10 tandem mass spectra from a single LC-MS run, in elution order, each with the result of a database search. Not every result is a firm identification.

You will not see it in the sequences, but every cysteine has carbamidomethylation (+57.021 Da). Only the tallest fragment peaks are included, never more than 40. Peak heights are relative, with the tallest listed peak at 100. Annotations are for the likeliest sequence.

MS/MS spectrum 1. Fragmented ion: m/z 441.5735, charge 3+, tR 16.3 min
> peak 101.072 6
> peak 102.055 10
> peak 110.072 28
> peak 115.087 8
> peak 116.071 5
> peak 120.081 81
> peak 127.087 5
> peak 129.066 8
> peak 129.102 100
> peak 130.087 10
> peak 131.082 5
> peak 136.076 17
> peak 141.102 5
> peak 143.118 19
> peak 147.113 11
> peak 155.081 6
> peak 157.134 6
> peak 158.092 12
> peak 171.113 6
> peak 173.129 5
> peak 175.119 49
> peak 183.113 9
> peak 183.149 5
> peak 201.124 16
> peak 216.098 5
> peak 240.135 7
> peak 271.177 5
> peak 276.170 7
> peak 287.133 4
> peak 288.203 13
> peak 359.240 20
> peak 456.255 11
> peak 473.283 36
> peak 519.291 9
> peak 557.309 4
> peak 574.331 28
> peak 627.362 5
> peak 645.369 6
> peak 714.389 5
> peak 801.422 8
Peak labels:
175.119	y1 +R
288.203	y2 +L
359.240	y3 +A
473.283	y4 +N
574.331	y5 +T
645.369	y6 +A
276.170	b2 +FK
158.092	y1-NH3
271.177	y2-NH3
456.255	y4-NH3
557.309	y5-NH3
627.362	y6-H2O
714.389	y7-H2O
801.422	y8-H2O
216.098	int TN
287.133	int ATN
102.055	Imm-E
120.081	Imm-F
Best hit: FKEVSSATNALR
Est. probability: 98%
Source protein: U1 small nuclear ribonucleoprotein A (SNRPA, P09012)
Protein's organism: Homo sapiens

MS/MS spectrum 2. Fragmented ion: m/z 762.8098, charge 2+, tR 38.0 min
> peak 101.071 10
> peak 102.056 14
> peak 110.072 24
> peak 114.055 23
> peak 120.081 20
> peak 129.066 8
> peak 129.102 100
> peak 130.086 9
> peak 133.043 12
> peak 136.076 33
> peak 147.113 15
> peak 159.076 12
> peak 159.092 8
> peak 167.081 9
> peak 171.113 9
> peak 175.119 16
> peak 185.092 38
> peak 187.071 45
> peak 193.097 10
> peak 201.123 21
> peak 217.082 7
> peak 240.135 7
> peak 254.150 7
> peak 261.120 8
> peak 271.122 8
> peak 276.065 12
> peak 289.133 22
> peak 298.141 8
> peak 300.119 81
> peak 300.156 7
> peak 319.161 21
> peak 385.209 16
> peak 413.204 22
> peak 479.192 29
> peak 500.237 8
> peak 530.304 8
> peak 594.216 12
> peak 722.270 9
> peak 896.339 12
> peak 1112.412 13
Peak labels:
319.161	y3 +KGD
479.192	y4 +C
594.216	y5 +D
722.270	y7 +GA
896.339	y9 +SS
1112.412	y11 +SE
114.055	b1 +(+42.01)-A
185.092	b2 +A
300.119	b3 +D
413.204	b4 +I
500.237	b5 +S
167.081	b2-H2O
385.209	a4
300.156	int ADI
102.056	Imm-E
133.043	Imm-C(cam)
Best hit: (+42.01)-AADISESSGADCKGD
Est. probability: 99%
Source protein: Density-regulated protein (DENR, O43583)
Protein's organism: Homo sapiens

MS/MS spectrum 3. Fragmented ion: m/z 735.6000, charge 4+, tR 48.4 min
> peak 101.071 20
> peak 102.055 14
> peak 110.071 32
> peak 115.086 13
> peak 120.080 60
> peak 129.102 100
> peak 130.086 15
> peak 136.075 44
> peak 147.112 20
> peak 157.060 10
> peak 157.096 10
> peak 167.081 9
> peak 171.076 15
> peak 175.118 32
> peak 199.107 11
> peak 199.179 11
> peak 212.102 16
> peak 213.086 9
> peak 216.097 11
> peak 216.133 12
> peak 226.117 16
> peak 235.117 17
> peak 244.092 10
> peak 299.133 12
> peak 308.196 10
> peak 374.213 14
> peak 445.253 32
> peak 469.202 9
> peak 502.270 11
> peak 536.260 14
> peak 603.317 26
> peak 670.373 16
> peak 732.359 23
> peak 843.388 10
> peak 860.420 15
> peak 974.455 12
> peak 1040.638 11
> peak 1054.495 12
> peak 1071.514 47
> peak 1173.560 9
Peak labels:
175.118	y1 +R
374.213	y3 +AQ
502.270	y4 +Q
603.317	y5 +T
732.359	y6 +E
860.420	y7 +Q
974.455	y8 +N
1071.514	y9 +P
536.260	y9^2
235.117	b2 +HP
445.253	b4 +PL
843.388	y7-NH3
1054.495	y9-NH3
199.107	int TP
212.102	int PN
226.117	int PQ
308.196	int PPL
469.202	int PNQE
101.071	Imm-Q
102.055	Imm-E
110.071	Imm-H
120.080	Imm-F
Best hit: HPPLPQTSSSTPSN(+0.98)TSFTPNQETQAQR
Est. probability: 65%
Other candidates: HPPLPQ(+0.98)TSSSTPSNTSFTPNQETQAQR, 20%
Source protein: Myeloid cell nuclear differentiation antigen (MNDA, P41218)
Protein's organism: Homo sapiens

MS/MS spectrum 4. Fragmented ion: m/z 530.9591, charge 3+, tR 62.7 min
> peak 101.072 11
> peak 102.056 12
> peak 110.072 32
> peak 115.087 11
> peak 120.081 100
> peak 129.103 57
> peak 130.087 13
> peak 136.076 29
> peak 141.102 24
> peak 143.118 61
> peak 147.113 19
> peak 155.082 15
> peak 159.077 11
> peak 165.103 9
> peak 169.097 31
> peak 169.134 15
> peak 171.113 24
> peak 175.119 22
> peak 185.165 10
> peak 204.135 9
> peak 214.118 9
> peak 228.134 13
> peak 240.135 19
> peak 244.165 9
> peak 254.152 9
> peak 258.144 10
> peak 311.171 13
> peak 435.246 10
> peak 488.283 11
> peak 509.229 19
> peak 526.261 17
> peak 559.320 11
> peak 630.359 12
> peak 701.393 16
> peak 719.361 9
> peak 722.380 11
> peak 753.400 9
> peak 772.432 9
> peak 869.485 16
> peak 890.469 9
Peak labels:
147.113	y1 +K
488.283	y5
559.320	y6 +A
630.359	y7 +A
701.393	y8 +A
772.432	y9 +A
869.485	y10 +P
435.246	y10^2
159.077	b2 +TG
526.261	b6
722.380	b8 +PV
890.469	b10 +PA
129.103	y1-H2O
130.087	y1-NH3
258.144	y2-NH3
214.118	int AAA
240.135	int PAA
254.152	int PGV
311.171	int PAAA
101.072	Imm-Q
Best hit: TGNPGVPVPAAAAAAAQK
Est. probability: 99%
Source protein: Muscleblind-like protein 1 (MBNL1, Q9NR56)
Protein's organism: Homo sapiens

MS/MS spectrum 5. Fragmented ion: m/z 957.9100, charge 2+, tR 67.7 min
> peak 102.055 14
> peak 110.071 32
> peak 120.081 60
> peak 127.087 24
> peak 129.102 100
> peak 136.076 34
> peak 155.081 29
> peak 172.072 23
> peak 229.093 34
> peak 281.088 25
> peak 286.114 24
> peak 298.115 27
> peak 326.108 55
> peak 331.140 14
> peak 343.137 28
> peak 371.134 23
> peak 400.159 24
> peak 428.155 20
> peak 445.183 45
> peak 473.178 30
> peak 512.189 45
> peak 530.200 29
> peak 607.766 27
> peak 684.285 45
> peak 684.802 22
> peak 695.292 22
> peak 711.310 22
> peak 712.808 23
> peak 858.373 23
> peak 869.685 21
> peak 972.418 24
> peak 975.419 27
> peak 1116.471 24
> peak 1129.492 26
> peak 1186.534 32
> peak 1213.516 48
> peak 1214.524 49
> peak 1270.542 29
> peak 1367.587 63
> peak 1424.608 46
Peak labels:
711.310	y7
858.373	y8 +F
972.418	y9 +N
1116.471	y11 +GS
1213.516	y12 +P
1270.542	y13 +G
1367.587	y14 +P
1424.608	y15 +G
712.808	y15^2
172.072	b3 +GGG
229.093	b4 +G
343.137	b5 +N
326.108	b5-NH3
473.178	b6-NH3
530.200	b7-NH3
127.087	int GP-CO
155.081	int GP
286.114	int GGGN
120.081	Imm-F
136.076	Imm-Y
1214.524	y12 iso1
Best hit: GGGGNFGPGPGSNFRGGSDGY at M+1
Est. probability: 90%
Source protein: Heterogeneous nuclear ribonucleoproteins A2/B1 (HNRNPA2B1, P22626)
Protein's organism: Homo sapiens

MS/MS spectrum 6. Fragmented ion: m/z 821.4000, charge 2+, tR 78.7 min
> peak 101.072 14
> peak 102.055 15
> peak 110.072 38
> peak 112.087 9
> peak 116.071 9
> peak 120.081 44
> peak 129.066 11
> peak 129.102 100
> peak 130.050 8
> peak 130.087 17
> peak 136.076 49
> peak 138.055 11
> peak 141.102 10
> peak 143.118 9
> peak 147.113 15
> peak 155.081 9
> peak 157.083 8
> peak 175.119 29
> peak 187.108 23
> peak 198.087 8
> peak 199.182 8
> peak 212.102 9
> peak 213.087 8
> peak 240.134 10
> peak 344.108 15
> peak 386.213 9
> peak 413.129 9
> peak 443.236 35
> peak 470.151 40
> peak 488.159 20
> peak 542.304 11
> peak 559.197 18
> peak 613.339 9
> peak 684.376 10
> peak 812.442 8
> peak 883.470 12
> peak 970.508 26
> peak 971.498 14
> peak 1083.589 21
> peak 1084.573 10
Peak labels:
175.119	y1 +R
386.213	y4 +PGG
443.236	y5 +G
542.304	y6 +V
613.339	y7 +A
684.376	y8 +A
812.442	y9 +Q
883.470	y10 +A
970.508	y11 +S
1083.589	y12 +L
212.102	int GPG
101.072	Imm-Q
102.055	Imm-E
112.087	Imm-R-NH3
Best hit: (+43.01)-GENSGALSAQAAVGPGGR
Est. probability: 99%
Source protein: Runt-related transcription factor 3 (RUNX3, Q13761)
Protein's organism: Homo sapiens

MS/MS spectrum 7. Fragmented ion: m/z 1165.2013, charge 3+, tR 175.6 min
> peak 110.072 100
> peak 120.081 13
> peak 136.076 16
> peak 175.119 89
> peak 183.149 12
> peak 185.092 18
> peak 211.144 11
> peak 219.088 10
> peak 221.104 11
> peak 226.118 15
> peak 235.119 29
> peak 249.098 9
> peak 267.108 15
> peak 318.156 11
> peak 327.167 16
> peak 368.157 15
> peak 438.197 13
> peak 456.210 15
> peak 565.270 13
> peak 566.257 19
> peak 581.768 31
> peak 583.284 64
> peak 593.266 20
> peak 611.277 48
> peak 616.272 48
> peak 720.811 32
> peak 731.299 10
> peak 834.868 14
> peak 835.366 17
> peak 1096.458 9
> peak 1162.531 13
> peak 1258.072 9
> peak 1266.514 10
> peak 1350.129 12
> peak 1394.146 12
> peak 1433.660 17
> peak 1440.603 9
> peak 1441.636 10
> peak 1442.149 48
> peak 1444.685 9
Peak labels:
175.119	y1 +R
616.272	y4 +YYD
731.299	y5 +D
1162.531	y8 +FQR
581.768	y8^2
1440.603	y10 +YD
720.811	y10^2
834.868	y12^2 +LD
1096.458	y17^2
1258.072	y20^2 +PLL
1350.129	y22^2 +PS
1442.149	y24^2 +PS
611.277	b6
1433.660	y24-NH3^2
226.118	b3-H2O
327.167	b4-H2O
456.210	b5-H2O
593.266	b6-H2O
583.284	a6
183.149	int PL-CO
185.092	int PS
211.144	int PL
235.119	int HP
249.098	int EH-H2O
267.108	int EH
368.157	int TEH
110.072	Imm-H
120.081	Imm-F
136.076	Imm-Y
835.366	y12^2 iso1
Best hit: GSVTEHPSPSPLLSSSFDLDYDFQRDYYDR
Est. probability: 90%
Source protein: Heterogeneous nuclear ribonucleoproteins C1/C2 (HNRNPC, P07910)
Protein's organism: Homo sapiens

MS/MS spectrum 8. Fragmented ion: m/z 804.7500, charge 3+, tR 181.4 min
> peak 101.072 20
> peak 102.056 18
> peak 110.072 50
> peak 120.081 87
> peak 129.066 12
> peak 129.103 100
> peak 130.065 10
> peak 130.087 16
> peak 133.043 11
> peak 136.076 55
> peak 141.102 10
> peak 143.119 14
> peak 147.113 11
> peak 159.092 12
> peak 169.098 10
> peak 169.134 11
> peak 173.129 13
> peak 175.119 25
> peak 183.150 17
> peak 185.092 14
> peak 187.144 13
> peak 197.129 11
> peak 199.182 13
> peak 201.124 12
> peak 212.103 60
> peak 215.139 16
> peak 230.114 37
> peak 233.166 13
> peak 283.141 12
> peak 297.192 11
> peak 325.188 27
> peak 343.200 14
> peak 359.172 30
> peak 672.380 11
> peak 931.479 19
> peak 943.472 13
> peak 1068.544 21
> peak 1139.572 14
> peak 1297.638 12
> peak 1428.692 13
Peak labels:
175.119	y1 +R
672.380	y6
931.479	y8 +CV
1068.544	y9 +H
1139.572	y10 +A
1297.638	y12 +SA
1428.692	y13 +M
943.472	y17^2
129.066	b2 +GA
230.114	b3 +T
343.200	b4 +L
212.103	b3-H2O
325.188	b4-H2O
101.072	a2
141.102	int AP-CO
169.098	int AP
187.144	int TL-CO
197.129	int TL-H2O
215.139	int TL
283.141	int APN
359.172	int PNF
110.072	Imm-H
120.081	Imm-F
133.043	Imm-C(cam)
Best hit: GATLIAPNFVMSAAHCVANVNVR
Est. probability: 99%
Source protein: Neutrophil elastase (ELANE, P08246)
Protein's organism: Homo sapiens

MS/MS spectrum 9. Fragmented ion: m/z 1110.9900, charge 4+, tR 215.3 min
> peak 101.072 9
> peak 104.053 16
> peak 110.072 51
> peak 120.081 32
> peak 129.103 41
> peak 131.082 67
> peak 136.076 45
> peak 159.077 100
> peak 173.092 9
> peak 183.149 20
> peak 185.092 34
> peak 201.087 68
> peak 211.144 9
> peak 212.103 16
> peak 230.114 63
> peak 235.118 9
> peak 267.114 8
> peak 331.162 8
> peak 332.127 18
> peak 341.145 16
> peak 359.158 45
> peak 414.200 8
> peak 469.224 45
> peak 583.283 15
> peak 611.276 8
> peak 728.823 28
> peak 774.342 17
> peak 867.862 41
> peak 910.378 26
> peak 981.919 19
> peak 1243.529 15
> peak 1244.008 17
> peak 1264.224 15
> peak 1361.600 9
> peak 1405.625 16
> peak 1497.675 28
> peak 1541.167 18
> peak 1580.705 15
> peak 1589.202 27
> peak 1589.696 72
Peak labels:
469.224	y3 +RMY
235.118	y3^2
910.378	y6 +YYD
728.823	y10^2
867.862	y12^2 +YD
981.919	y14^2 +LD
1243.529	y19^2
1589.202	y26^2
159.077	b2 +SA
230.114	b3 +A
359.158	b4 +E
1580.705	y26-NH3^2
212.103	b3-H2O
341.145	b4-H2O
131.082	a2
331.162	a4
173.092	int AE-CO
183.149	int PL-CO
185.092	int PS
201.087	int AE
211.144	int PL
332.127	int AEM
101.072	Imm-Q
104.053	Imm-M
110.072	Imm-H
120.081	Imm-F
136.076	Imm-Y
1589.696	y26^2 iso1
Best hit: SAAEMYGSVTEHPSPSPLLSSSFDLDYDFQRDYYDRMY at M+1
Est. probability: 90%
Source protein: Heterogeneous nuclear ribonucleoproteins C1/C2 (HNRNPC, P07910)
Protein's organism: Homo sapiens

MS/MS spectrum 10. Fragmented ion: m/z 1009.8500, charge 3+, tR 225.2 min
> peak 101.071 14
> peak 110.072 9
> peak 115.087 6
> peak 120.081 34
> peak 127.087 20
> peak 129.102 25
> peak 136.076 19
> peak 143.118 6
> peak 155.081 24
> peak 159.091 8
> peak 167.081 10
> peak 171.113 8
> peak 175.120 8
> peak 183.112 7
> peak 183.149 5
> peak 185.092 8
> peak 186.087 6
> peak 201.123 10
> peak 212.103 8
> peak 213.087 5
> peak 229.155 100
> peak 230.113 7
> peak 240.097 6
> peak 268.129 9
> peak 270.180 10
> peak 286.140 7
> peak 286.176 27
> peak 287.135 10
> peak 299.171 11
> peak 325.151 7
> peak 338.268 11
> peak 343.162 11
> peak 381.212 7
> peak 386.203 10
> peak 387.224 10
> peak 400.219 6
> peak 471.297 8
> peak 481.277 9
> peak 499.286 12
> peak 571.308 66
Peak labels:
229.155	y2 +PL
286.176	y3 +G
387.224	y4 +T
571.308	y6 +PS
201.123	b2 +VT
386.203	b4 +QG
499.286	b5 +L
183.112	b2-H2O
481.277	b5-H2O
127.087	int GP-CO
143.118	int GL-CO
155.081	int GP
167.081	int PS-H2O
171.113	int GL
185.092	int PS
186.087	int QG
212.103	int TQ-H2O
230.113	int TQ
268.129	int PST-H2O
270.180	int GLV
286.140	int PST
287.135	int TQG
299.171	int QGL
343.162	int PSTG
400.219	int TQGL
101.071	Imm-Q
Best hit: VTQGLVAGETAQQICEDLRLCIPSTGPL at M+1
Est. probability: 90%
Source protein: Granulysin (GNLY, P22749)
Protein's organism: Homo sapiens

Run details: The origin of the sample is Homo sapiens. How were the ions fragmented? By HCD.